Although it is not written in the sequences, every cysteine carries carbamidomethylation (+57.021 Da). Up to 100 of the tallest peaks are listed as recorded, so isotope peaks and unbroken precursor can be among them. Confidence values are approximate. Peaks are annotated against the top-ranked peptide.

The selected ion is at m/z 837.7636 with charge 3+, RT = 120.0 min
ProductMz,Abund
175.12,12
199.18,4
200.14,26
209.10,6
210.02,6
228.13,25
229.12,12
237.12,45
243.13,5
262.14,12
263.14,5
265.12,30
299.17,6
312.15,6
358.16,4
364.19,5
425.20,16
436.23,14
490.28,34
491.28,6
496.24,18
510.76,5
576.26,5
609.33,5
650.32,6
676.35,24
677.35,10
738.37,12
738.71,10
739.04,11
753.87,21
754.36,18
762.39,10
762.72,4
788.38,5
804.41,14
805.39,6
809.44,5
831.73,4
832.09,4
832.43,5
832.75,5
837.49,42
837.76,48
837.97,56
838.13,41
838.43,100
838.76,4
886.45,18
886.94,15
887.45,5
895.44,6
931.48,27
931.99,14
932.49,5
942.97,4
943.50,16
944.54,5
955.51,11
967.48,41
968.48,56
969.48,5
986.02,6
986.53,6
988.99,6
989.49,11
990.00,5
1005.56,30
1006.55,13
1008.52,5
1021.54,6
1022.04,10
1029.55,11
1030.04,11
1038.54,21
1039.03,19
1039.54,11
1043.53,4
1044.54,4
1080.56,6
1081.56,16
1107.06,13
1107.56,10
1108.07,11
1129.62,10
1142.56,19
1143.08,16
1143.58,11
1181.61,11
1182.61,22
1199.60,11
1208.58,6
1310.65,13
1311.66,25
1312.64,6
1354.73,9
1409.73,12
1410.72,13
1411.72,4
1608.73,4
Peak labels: 837.76 is precursor 3+, 1005.56 is y9, 931.48 is y17 2+, 200.14 is a2, 228.13 is b2, 753.87 is b14 2+, 1038.54 is y19 2+, 1142.56 is y21 2+, 754.36 is b14 2+ isotope, 886.45 is b17-H2O 2+, 496.24 is y4, 425.20 is y3, 886.94 is b17-H2O 2+ isotope, 436.23 is b4, 931.99 is y17 2+ isotope, 1107.06 is y20 2+, 262.14 is y2, 738.37 is y20 3+, 989.49 is y18 2+ isotope, 1029.55 is y19-H2O 2+, 739.04 is y20 3+ 2nd isotope, 738.71 is y20 3+ isotope, 895.44 is b17 2+, 650.32 is b6, 299.17 is b3, 988.99 is y18 2+, 312.15 is DPV internal, 832.75 is precursor-NH3 3+ 2nd isotope, 932.49 is y17 2+ 2nd isotope, 832.43 is precursor-NH3 3+ isotope, 510.76 is b9 2+, 809.44 is y7, 1008.52 is b19 2+, 609.33 is y5, 942.97 is b18-H2O 2+, 832.09 is precursor-NH3 3+
Match: NLAHVDVRDVQGSDPVSLIAYDK 0.99
Modified residues: none; Molecular formula: C109H175N31O37; Theoretical neutral mass: 2510.2765 Da; Intensity explained: 34%; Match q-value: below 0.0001; Protein match: Large ribosomal subunit protein uL4 (rplD, Q9HWD6); Residues: 162-184; Organism: Pseudomonas aeruginosa

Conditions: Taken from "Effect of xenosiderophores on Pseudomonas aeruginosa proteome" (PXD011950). Source species: Pseudomonas aeruginosa PAO1. The sample: strain: PAO1; material: cell lysate; medium: iron-starvation medium. Enzyme used for proteolysis: trypsin. Mass spectrometer used: Q Exactive.